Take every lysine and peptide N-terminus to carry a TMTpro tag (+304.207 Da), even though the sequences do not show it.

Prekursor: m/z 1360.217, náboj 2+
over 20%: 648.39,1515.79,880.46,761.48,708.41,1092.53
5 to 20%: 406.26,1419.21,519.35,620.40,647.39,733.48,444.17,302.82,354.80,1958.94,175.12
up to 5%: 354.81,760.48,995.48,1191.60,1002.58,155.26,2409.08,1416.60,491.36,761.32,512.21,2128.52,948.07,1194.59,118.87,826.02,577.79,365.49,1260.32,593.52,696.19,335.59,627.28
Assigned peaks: 175.12 y1 +R; 708.41 y6; 880.46 y8 +GD; 995.48 y9 +D; 1092.53 y10 +P; 1191.60 y11 +V; 1515.79 y14 +PNI; 1958.94 y19; 406.26 b1 +T; 519.35 b2 +L; 648.39 b3 +E; 761.48 b4 +I; 1002.58 b7 +PGS; 620.40 a3; 733.48 a4; 444.17 internal PGSSD
Suggested sequence: TLEIPGSSDPNIVPDGDFSSLVR, 99%
Chemical formula: C113[13C]7H192N28[15N]2O41 | Explained intensity: 80% | Protein's organism: Mus musculus | Neutral mass: 2718.419 Da | Order taken from the database: P5-S7, S8-D9, P10-I12, G16-D17, F18-V22

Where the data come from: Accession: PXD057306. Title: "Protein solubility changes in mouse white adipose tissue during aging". The sample is from Mus musculus. Sample details: run type: fraction series; material: white adipose tissue; fraction: basic pH reverse phase fraction 34. Proteins were proteolysed with trypsin. Data were collected with HCD fragmentation on Q Exactive HF.